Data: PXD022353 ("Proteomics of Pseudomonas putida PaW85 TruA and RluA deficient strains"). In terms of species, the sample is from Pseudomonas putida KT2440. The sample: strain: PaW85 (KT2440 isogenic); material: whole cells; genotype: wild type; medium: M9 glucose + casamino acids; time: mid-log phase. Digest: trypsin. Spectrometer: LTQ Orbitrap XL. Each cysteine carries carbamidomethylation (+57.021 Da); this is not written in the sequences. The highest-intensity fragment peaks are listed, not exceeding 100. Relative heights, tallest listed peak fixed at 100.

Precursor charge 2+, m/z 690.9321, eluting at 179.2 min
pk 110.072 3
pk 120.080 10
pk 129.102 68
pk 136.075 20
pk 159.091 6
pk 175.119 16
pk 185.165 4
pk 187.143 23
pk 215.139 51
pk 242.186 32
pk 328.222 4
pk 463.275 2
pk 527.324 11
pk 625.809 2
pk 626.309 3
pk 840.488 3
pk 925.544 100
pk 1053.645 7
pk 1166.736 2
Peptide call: TLLKPILQALDR
Assignment confidence: 90%
Mods: none
Calculated mass: 1379.8500 Da
Explained intensity: 67%
Measured neutral mass: 1379.850 Da
Fragment assignments: 175.119 -> y1; 925.544 -> y8; 463.275 -> y8 2+; 1053.645 -> y9; 527.324 -> y9 2+; 215.139 -> b2; 328.222 -> b3; 187.143 -> a2; 242.186 -> internal LK